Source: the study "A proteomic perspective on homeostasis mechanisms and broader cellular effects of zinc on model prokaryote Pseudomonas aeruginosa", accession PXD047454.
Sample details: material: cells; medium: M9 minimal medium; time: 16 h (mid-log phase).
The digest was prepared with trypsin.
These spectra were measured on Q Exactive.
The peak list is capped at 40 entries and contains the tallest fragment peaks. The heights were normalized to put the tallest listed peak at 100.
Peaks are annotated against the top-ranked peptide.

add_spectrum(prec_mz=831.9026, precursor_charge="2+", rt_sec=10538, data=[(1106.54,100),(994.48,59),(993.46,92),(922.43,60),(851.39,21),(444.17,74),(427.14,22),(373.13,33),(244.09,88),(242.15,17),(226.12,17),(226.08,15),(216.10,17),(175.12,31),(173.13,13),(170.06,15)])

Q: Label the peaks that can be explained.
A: 1106.54 = y10; 993.46 = y9; 244.09 = b2; 444.17 = b4; 922.43 = y8; 994.48 = b10-H2O; 373.13 = b3; 175.12 = y1; 427.14 = b4-NH3; 851.39 = y7; 216.10 = a2; 226.08 = b2-H2O

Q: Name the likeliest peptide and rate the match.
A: {"NEEAILAAAEEEFAR": 0.99}

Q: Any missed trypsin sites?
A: None.

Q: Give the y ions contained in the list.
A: y1, y7, y8, y9 and y10.

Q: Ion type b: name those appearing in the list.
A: b2, b3 and b4.

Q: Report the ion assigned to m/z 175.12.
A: m/z 175.12: y1, the last residue (R), charge 1+.